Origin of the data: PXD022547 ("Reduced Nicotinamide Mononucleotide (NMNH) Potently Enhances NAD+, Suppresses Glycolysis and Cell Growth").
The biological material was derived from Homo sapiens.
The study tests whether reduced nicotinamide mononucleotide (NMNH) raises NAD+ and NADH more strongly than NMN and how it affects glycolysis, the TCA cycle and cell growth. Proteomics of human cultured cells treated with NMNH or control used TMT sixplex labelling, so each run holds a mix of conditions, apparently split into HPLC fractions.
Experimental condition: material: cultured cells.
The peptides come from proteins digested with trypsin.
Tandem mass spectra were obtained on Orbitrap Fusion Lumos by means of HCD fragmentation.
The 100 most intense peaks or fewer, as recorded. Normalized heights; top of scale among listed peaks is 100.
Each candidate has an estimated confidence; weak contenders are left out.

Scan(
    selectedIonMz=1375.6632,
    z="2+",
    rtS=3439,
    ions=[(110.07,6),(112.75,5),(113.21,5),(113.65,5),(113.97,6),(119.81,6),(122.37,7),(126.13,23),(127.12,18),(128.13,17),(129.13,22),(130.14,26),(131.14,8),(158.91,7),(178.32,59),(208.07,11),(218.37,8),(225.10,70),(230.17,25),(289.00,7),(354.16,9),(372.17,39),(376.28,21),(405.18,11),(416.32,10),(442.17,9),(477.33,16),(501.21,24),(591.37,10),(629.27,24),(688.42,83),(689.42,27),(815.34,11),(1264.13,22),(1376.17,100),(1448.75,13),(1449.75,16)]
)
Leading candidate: SHFEQWGTLTDC[+57.0215]VVMRDPNTK[+229.1629]
Chance of being right: 0.99
Modifications: carbamidomethylation on C12 and a TMT 6/10/11-plex tag on K21 | Molecular formula: C116[13C]4H185N32[15N]O37S2 | Monoisotopic mass: 2749.3155 Da | Precursor mass error: -1.3 ppm | Matched intensity: 66% | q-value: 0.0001 | Order not shown by the fragments: S1-H2, G7-D11, C12-D17
What each peak is:
  376.28 y1 +K[+229.1629]
  477.33 y2 +T
  591.37 y3 +N
  688.42 y4 +P
  1448.75 y10
  225.10 b2 +SH
  372.17 b3 +F
  501.21 b4 +E
  629.27 b5 +Q
  815.34 b6 +W
  354.16 b3-H2O
  405.18 internal FEQ
  110.07 imm H
  230.17 tag ion
  126.13 reporter
  127.12 reporter
  128.13 reporter
  129.13 reporter
  130.14 reporter
  131.14 reporter
  689.42 y4 iso1
  1449.75 y10 iso1